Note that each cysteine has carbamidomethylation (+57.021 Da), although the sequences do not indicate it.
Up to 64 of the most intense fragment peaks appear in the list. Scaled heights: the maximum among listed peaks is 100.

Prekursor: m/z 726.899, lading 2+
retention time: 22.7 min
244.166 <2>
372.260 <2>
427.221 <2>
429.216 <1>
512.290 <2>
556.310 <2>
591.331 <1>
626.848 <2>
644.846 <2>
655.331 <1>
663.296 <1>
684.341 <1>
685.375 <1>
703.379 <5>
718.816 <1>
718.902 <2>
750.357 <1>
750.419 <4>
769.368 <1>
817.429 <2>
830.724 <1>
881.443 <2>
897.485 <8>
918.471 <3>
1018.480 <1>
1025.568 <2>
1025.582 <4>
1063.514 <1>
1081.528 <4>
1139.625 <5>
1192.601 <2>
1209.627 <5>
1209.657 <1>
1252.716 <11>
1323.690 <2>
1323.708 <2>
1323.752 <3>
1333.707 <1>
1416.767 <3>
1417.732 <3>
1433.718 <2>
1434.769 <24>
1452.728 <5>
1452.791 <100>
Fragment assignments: y2 at 244.17, y3 at 372.26, b5 at 556.31, b11-H2O²⁺ at 644.85, b6-H2O at 685.38, b6 at 703.38, y6 at 750.42, b7 at 817.43, y7 at 897.49, b8 at 918.47, y8 at 1025.58, b9-H2O at 1063.51, b9 at 1081.53, y9 at 1139.63, b10-NH3 at 1192.60, b10 at 1209.63, y10 at 1252.72, y11 at 1323.75, precursor at 1452.79
Sequences that fit: {"EALNKFNTYKPK": "99%"}
Modifications: none
Elemental formula: C67H105N17O19
Monoisotopic mass: 1451.7773 Da
Share of listed intensity explained: 72%
Bond coverage: 10 of 11
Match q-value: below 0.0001
Residues the ladder does not order: P11-K12

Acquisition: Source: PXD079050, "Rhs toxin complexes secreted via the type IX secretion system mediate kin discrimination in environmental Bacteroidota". The biological material was derived from Chryseobacterium nematophagum. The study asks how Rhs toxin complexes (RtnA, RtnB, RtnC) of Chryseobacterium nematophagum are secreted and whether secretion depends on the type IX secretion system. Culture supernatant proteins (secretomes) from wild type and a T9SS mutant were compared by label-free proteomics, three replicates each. Experimental condition: material: culture supernatant (secreted proteins); genotype: wild type; time: overnight culture; extract: TCA precipitation. For digestion, trypsin was used. Tandem mass spectra were obtained on timsTOF HT.